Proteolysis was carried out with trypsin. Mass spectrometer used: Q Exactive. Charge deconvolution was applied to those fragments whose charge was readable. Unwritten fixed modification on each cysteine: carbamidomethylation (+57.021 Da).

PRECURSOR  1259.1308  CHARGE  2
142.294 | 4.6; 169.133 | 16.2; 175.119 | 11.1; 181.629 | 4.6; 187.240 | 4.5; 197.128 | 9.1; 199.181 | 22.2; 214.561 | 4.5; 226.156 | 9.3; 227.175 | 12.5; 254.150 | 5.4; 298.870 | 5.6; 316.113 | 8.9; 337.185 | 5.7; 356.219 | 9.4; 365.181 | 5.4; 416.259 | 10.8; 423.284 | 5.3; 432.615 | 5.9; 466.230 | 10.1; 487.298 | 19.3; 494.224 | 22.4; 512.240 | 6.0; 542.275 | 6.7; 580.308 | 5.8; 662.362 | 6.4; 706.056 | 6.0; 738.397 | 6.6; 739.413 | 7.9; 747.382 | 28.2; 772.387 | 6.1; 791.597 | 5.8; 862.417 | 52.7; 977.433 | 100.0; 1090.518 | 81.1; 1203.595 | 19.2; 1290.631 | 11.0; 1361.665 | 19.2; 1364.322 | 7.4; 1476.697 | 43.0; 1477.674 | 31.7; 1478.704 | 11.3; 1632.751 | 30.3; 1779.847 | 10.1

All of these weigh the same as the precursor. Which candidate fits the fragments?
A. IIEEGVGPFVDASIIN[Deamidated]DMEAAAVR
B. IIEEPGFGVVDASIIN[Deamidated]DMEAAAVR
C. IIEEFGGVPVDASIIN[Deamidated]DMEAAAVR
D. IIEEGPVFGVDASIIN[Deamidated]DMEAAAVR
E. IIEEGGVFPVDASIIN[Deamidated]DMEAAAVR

Option D, IIEEGPVFGVDASIIN[Deamidated]DMEAAAVR.

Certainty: near certain
Assignments: y9 (977.433), y10 (1090.518), y8 (862.417), y14 (1476.697), y7 (747.382), a2 (199.181), y5 (487.298), y11 (1203.595), y13 (1361.665), int. PV-CO (169.133), b2 (227.175), y1 (175.119), y12 (1290.631), y4 (416.259), y17 (1779.847), b3 (356.219), int. PV (197.128), int. EEG (316.113), b5 (542.275), b7 (738.397), int. GPV (254.150)